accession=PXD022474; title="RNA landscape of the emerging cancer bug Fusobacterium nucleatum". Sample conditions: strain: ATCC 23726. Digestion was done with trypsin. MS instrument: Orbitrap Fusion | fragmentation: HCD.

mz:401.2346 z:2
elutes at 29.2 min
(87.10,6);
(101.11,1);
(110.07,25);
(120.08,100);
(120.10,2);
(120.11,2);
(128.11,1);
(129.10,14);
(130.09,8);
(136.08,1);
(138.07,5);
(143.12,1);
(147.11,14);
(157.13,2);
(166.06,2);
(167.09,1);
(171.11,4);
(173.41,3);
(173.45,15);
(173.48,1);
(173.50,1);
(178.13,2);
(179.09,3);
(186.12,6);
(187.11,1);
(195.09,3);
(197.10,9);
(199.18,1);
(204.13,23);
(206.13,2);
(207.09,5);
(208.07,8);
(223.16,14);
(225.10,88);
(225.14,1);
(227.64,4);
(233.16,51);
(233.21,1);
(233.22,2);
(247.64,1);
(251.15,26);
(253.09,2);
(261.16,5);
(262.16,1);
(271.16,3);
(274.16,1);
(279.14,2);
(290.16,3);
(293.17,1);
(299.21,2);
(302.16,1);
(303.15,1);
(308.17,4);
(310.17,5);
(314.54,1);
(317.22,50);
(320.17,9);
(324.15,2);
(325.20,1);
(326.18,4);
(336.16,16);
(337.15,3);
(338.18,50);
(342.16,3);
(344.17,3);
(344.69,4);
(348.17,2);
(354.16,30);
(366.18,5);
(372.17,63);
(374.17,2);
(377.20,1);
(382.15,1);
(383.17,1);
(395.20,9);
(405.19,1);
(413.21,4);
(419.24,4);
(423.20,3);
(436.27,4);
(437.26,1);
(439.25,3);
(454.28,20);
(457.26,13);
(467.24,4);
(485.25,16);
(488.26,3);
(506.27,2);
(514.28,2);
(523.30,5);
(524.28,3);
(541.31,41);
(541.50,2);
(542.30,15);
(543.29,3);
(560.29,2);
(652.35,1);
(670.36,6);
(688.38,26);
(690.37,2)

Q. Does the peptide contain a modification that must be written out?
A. No, none to report.

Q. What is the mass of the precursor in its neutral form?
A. (m/z − 1.00728) × 2 = 800.455 Da.

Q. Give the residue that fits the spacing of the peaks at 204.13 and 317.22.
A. The step is 113.09; leucine or isoleucine (L/I) has residue mass 113.08 and matches it.

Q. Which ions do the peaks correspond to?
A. {"y1": 147.11, "y2": 204.13, "y3": 317.22, "y4": 454.28, "y4^2+": 227.64, "y5": 541.31, "y5^2+": 271.16, "y6": 688.38, "y6^2+": 344.69, "b2": 261.16, "b4": 485.25, "y1-H2O": 129.10, "y1-NH3": 130.09, "y2-H2O": 186.12, "y2-NH3": 187.11, "y3-H2O": 299.21, "y4-H2O": 436.27, "y5-H2O": 523.30, "y5-NH3": 524.28, "y5-H2O^2+": 262.16, "y6-H2O": 670.36, "b4-H2O": 467.24, "a2": 233.16, "a4": 457.26, "internal-LG-CO": 143.12, "internal-LG": 171.11, "internal-SH-CO": 197.10, "internal-SH-H2O": 207.09, "internal-HL-CO": 223.16, "internal-SH": 225.10, "internal-HL": 251.15, "internal-HLG": 308.17, "internal-SHL-H2O": 320.17, "internal-SHL": 338.18, "internal-FSH-H2O": 354.16, "internal-FSH": 372.17, "internal-SHLG": 395.20, "imm K": 101.11, "imm H": 110.07, "imm F": 120.08}

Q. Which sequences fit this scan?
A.
  LFSHLGK: 99%

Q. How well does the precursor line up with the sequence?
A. The calculated value is m/z 401.2345, and the resulting error is +0.2 ppm.

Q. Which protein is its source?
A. Phosphoglycerate kinase (pgk, Q8RFN7), residues 55 to 61.